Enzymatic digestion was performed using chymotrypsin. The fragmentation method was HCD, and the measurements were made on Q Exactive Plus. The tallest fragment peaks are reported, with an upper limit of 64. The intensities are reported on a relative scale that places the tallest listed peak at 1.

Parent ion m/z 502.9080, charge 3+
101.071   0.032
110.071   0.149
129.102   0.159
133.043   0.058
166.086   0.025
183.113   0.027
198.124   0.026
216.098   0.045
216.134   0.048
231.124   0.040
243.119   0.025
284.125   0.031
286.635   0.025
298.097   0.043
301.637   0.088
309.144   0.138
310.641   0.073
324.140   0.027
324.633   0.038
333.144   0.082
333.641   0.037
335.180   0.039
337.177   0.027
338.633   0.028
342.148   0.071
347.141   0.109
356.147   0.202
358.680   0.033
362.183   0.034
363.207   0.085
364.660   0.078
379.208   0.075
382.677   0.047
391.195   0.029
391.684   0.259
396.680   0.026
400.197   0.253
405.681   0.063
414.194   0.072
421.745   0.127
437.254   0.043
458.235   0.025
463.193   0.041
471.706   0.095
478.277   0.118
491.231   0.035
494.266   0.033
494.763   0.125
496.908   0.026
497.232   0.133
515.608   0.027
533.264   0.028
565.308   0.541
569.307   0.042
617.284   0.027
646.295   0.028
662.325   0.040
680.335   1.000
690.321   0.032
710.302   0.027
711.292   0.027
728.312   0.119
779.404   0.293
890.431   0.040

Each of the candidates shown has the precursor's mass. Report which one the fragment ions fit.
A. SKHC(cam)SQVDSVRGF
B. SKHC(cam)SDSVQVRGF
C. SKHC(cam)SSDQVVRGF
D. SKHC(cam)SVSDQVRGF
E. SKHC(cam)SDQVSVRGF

Candidate A, SKHC(cam)SQVDSVRGF. Matched b and y fragment ions: 12 for A, 5 for B, 5 for C, 5 for D and 7 for E.

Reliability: near certain
Ions assigned: y1 at 166.086 | y3 at 379.208 | y4 at 478.277 | y5 at 565.308 | y6 at 680.335 | y7 at 779.404 | y11²⁺ at 646.295 | b2 at 216.134 | b6 at 728.312 | b6²⁺ at 364.660 | b7²⁺ at 414.194 | b8²⁺ at 471.706 | y3-NH3 at 362.183 | y6-H2O at 662.325 | y8-NH3 at 890.431 | b2-H2O at 198.124 | b3-H2O at 335.180 | b6-H2O at 710.302 | b6-NH3 at 711.292 | b6-NH3²⁺ at 356.147 | b7-NH3²⁺ at 405.681 | b8-NH3²⁺ at 463.193 | prec-H2O³⁺ at 496.908 | prec-NH3³⁺ at 497.232 | int. SQ at 216.098 | int. HC(cam) at 298.097 | int. DSVR at 458.235 | Q immonium at 101.071 | H immonium at 110.071 | C(cam) immonium at 133.043